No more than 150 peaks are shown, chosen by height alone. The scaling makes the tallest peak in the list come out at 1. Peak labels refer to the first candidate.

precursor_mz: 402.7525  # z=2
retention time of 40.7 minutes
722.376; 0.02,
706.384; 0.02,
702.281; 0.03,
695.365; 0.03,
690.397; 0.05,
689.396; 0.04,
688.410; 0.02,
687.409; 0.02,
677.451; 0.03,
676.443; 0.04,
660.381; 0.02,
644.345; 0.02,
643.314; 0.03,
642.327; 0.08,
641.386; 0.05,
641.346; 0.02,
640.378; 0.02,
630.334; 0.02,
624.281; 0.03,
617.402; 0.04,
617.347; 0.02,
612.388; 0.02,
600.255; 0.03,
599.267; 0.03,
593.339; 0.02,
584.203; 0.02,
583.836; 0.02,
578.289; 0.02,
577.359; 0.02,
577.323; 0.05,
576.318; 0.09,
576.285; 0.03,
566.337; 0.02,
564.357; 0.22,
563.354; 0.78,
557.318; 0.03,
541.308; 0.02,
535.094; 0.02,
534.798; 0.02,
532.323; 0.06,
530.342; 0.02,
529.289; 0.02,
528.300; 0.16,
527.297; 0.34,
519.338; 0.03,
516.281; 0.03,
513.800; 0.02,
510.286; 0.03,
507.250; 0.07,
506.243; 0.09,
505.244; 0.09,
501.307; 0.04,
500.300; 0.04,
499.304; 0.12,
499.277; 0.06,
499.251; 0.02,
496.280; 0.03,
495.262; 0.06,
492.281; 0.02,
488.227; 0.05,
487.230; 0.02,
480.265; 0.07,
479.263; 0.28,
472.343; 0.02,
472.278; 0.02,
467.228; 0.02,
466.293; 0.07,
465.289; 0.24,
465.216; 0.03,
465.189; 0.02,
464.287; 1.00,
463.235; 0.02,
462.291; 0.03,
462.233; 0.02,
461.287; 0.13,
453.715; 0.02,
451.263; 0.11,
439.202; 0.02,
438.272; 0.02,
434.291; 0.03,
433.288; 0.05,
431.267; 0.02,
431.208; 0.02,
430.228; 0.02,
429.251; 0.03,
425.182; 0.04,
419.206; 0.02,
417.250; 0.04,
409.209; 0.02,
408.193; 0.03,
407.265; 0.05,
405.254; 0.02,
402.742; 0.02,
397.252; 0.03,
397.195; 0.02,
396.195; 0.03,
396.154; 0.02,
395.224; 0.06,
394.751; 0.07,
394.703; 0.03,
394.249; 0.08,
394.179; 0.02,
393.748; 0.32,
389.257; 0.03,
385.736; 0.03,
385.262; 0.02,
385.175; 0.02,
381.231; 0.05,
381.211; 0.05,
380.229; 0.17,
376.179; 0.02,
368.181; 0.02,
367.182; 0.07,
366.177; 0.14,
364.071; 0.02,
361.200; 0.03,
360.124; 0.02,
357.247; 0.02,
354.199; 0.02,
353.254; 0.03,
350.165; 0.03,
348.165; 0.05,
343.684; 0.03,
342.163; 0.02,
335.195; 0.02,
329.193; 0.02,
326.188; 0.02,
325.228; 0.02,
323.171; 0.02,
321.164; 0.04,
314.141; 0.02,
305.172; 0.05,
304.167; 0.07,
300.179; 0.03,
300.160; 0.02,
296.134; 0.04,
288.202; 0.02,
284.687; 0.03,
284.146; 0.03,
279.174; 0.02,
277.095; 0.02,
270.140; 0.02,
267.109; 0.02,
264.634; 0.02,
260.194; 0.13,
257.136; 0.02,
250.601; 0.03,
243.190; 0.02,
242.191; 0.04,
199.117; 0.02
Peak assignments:
| m/z | ion |
|---|---|
| 260.194 | y2 +LK |
| 407.265 | y3 +F |
| 464.287 | y4 +G |
| 563.354 | y5 +V |
| 676.443 | y6 +I |
| 389.257 | y3-18 |
| 380.229 | b4-18 |
| 381.211 | b4-17 |
| 527.297 | b5-18 |
| 640.378 | b6-18 |
| 393.748 | prec-18^2+ |
| 304.167 | internal VGF |
| 417.250 | internal IVGF |
| 381.231 | b4-18 isotope |
| 394.249 | prec-18^2+ isotope |
| 394.751 | prec-18^2+ 2nd isotope |
| 465.289 | y4 isotope |
| 466.293 | y4 2nd isotope |
| 528.300 | b5-18 isotope |
| 564.357 | y5 isotope |
| 677.451 | y6 isotope |
Putative IDs:
1) QIVGFLK - 0.99
Elemental formula: C39H65N9O9
Calculated mass: 803.4905 Da
Bond coverage: 5 of 6
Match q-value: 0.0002

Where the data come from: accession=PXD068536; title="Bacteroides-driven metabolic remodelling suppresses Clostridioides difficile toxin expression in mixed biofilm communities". Sampled organism(s): Phocaeicola dorei CL02T00C15. Sample conditions: strain: CL02T00C15; medium: SAB+ broth. Digestion protease: trypsin. MS/MS acquired on timsTOF Pro.